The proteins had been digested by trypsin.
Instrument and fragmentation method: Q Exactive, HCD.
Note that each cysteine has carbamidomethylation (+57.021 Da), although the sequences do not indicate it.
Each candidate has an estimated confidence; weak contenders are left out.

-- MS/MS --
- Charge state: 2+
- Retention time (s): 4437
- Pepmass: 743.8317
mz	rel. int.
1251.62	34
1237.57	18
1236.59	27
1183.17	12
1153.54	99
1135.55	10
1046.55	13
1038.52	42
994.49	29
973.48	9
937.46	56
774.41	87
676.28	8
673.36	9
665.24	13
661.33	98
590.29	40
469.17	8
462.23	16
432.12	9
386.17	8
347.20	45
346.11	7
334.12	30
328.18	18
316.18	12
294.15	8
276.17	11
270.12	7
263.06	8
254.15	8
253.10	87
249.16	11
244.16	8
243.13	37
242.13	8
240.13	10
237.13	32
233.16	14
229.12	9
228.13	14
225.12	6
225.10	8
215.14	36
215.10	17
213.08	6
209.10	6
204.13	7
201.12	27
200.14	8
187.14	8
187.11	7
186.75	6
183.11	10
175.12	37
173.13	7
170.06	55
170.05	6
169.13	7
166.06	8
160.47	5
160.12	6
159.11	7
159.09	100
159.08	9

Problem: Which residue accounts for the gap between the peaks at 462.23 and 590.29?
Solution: Between the peaks lies a gap of 128.06, matching glutamine (Q), for which the residue mass is 128.06.

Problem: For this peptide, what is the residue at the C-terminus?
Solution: Arginine (R)

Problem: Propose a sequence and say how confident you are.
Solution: WM(ox)DTYLAQDATR
Estimated probability: 0.99

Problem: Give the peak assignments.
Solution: 175.12 (y1+), 276.17 (y2+), 347.20 (y3+), 462.23 (y4+), 590.29 (y5+), 661.33 (y6+), 774.41 (y7+), 937.46 (y8+), 1038.52 (y9+), 1153.54 (y10+), 334.12 (b2+), 1135.55 (y10-H2O+), 270.12 (b2-CH4SO+), 159.09 (immonium W)